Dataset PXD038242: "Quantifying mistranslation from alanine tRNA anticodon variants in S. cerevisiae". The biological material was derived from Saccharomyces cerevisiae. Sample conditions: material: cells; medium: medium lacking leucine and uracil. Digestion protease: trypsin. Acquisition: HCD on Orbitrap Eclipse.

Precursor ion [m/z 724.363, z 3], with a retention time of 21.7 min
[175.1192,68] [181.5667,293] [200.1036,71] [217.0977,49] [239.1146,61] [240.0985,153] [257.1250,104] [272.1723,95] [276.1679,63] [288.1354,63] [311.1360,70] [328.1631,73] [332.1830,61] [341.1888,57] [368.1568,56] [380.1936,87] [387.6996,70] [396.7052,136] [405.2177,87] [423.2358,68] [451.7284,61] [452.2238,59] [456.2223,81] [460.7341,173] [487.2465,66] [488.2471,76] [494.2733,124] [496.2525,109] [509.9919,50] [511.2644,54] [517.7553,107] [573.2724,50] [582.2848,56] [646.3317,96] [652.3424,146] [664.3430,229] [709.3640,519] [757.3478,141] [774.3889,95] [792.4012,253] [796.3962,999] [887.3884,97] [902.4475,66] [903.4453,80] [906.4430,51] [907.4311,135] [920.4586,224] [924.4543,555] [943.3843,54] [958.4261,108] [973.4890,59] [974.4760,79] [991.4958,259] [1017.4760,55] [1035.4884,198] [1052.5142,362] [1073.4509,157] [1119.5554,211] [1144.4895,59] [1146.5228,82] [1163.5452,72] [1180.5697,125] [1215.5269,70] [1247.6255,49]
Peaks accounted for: 175.12 is y1; 200.10 is internal QA; 257.13 is internal QQ; 276.17 is y2; 328.16 is internal QQA; 380.19 is b3; 387.70 is b6-H2O²⁺; 396.71 is b6²⁺; 423.24 is y3; 451.73 is b7-H2O²⁺; 452.22 is b7-NH3²⁺; 456.22 is internal QQAQ; 460.73 is b7²⁺; 487.25 is b8-H2O²⁺; 494.27 is y4; 496.25 is b8²⁺; 517.76 is y10-H2O²⁺; 646.33 is b5-H2O; 652.34 is y6; 664.34 is b5; 709.36 is y7; 774.39 is b6-H2O; 792.40 is b6; 796.40 is y8; 902.45 is b7-H2O; 906.44 is y9-H2O; 907.43 is y9-NH3; 920.46 is b7; 924.45 is y9; 973.49 is b8-H2O; 974.48 is b8-NH3; 991.50 is b8; 1035.49 is y10-NH3; 1052.51 is y10; 1119.56 is b9; 1163.55 is y11-NH3; 1180.57 is y11; 1247.63 is b10
Sequence: ELHNK[+42.0106]QQAQQQSGGTAFTR
Reliability: near certain, 99%
Chemical formula: C90H143N31O32; Share of listed intensity explained: 74%; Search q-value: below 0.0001; From protein: General negative regulator of transcription subunit 4 (MOT2, P34909); Residues: 266-284; Species: Saccharomyces cerevisiae; Neutral mass: 2170.067 Da; Residues the ladder does not order: E1-H3, N4-K5, G14-T15